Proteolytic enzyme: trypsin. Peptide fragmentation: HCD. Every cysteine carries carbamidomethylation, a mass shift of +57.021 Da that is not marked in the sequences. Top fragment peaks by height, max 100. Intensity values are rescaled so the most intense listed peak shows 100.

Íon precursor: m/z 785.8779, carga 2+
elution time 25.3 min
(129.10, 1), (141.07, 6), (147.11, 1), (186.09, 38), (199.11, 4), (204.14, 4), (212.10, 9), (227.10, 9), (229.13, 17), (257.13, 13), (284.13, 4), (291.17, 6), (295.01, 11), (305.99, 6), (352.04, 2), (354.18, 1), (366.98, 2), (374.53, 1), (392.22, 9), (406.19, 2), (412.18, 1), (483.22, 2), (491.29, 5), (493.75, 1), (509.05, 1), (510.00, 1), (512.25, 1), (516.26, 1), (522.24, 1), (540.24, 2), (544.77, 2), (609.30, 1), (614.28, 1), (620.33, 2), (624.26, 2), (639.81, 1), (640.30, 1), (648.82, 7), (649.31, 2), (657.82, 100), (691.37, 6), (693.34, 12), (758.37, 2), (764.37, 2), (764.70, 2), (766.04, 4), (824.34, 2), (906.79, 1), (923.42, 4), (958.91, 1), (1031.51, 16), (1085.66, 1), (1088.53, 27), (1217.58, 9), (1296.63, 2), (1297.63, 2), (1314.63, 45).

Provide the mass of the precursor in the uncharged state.
The neutral mass is 1569.741 Da, from (m/z − 1.00728) × 2.

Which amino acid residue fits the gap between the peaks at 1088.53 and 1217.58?
The match is glutamate (E): gap 129.05, residue mass 129.04.

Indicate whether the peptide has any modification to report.
No, none.

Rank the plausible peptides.
GGAAPEGPNEAEVTSGK
P(correct): 99%
Alternative assignments: -

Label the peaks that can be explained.
- 147.11: y1
- 204.14: y2
- 291.17: y3
- 392.22: y4
- 491.29: y5
- 620.33: y6
- 691.37: y7
- 1031.51: y10
- 516.26: y10^2
- 1088.53: y11
- 544.77: y11^2
- 1217.58: y12
- 609.30: y12^2
- 1314.63: y13
- 657.82: y13^2
- 693.34: y14^2
- 186.09: b3
- 257.13: b4
- 354.18: b5
- 483.22: b6
- 540.24: b7
- 129.10: y1-H2O
- 1296.63: y13-H2O
- 648.82: y13-H2O^2
- 649.31: y13-NH3^2
- 522.24: b7-H2O
- 229.13: a4
- 512.25: a7
- 199.11: int(PE-CO)
- 212.10: int(PN)
- 227.10: int(PE)
- 284.13: int(PEG)
- 412.18: int(PNEA)
- 640.30: int(PNEAEV)
- 1297.63: y13-H2O iso1

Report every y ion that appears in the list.
y1, y2, y3, y4, y5, y6, y7, y10, y11, y12, y13 and y14.

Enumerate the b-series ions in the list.
b3, b4, b5, b6 and b7.